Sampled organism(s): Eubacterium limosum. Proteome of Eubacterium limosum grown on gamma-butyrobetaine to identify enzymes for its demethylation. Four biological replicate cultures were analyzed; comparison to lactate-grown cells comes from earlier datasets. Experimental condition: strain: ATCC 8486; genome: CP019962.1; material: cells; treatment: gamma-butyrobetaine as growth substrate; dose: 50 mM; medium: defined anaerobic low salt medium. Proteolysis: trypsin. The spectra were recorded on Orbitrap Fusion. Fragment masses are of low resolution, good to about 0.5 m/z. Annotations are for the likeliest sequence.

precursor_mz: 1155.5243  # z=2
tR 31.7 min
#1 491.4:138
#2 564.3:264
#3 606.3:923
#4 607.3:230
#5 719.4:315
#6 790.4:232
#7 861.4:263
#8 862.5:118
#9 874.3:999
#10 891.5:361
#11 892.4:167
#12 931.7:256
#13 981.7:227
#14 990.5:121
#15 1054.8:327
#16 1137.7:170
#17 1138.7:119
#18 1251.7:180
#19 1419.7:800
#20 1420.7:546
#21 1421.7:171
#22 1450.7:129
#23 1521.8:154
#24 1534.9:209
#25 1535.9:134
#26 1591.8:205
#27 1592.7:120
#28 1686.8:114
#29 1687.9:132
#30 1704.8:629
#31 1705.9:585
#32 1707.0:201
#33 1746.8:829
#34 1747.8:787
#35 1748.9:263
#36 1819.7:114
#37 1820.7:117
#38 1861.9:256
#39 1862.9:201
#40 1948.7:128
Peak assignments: {"y4": 491.4, "y5": 606.3, "y6": 719.4, "y7": 790.4, "y8": 861.4, "y9": 990.5, "y10": 1137.7, "y11": 1251.7, "y13": 1419.7, "y14": 1534.9, "y16": 1746.8, "y16(2+)": 874.3, "y17": 1861.9, "y17(2+)": 931.7, "y19(2+)": 1054.8, "b5": 564.3, "b8": 891.5, "b15": 1591.8, "b16": 1704.8, "b17": 1819.7, "b16-H2O": 1686.8, "b16-NH3": 1687.9, "y5+i": 607.3, "y8+i": 862.5, "b8+i": 892.4, "y10+i": 1138.7, "y13+i": 1420.7, "y14+i": 1535.9, "b15+i": 1592.7, "b16+i": 1705.9, "y16+i": 1747.8, "b17+i": 1820.7, "y17+i": 1862.9}
Peptide candidates:
- TTFVDPDDPANFEAAIN[+0.9840]ENTK [0.75]
- TTFVDPDDPANFEAAINEN[+0.9840]TK [0.20]
Source protein: O-acetylhomoserine aminocarboxypropyltransferase (B2M23_03855, A0AAC9QSA2)
Position in protein: 130-150
Species: Eubacterium limosum